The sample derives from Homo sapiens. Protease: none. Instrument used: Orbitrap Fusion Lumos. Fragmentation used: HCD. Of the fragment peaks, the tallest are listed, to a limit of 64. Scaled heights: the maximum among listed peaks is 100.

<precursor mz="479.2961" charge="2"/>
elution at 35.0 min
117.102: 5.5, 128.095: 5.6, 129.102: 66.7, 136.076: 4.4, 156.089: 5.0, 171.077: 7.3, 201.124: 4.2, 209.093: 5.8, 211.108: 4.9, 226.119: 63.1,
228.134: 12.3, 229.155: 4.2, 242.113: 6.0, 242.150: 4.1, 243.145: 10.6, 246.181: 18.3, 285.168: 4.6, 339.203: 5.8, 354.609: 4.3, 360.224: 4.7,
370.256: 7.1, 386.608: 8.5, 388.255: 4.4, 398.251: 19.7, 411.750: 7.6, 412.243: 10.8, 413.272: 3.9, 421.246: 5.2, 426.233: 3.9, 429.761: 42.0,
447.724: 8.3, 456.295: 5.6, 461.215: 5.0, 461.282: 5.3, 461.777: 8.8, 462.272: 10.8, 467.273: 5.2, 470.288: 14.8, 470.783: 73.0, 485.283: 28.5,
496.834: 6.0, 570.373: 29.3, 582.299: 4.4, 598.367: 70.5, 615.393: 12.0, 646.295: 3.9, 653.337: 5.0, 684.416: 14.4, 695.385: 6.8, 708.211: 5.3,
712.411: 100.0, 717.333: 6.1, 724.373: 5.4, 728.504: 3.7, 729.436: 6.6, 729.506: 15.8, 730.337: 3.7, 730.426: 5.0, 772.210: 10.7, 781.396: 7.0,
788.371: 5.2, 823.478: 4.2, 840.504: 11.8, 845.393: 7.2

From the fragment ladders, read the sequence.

The precursor at m/z 479.2961, charge 2+, has a neutral mass of 956.578 Da.

b series, reading in from the N-terminus, initial value a proton (1.007):
b2 285.168: +284.161 = possibly Q + R (order not shown)
b3 398.251: +113.083 = L/I
b4 485.283: +87.032 = S
b5 598.367: +113.084 = L/I
b6 712.411: +114.044 = N
b7 840.504: +128.093 = K
From: last b ion; to: whole peptide (MH+ - H2O); difference: 99.07 = V

So far the sequence reads <284.161>LSLNKV, with masses in place of the unread parts. L = Leu or Ile.

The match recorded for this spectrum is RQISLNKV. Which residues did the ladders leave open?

RQ accounts for the 284.161 gap (calc. 284.160).
Peptide mass: 956.577 Da (calculated).

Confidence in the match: firm
Fragment matches:
* 712.411 = b6
* 470.783 = p-NH3(2+)
* 598.367 = b5
* 570.373 = a5
* 485.283 = b4
* 398.251 = b3
* 246.181 = y2
* 470.288 = p-H2O(2+)
* 684.416 = a6
* 228.134 = int(LN)
* 840.504 = b7
* 412.243 = b7-NH3(2+)
* 243.145 = b4(2+)
* 411.750 = b7-H2O(2+)
* 370.256 = a3
* 695.385 = b6-NH3
* 467.273 = b4-H2O
* 360.224 = y3
* 285.168 = b2
* 229.155 = y2-NH3
* 823.478 = b7-NH3
* 201.124 = int(IS)
* 242.150 = int(QI)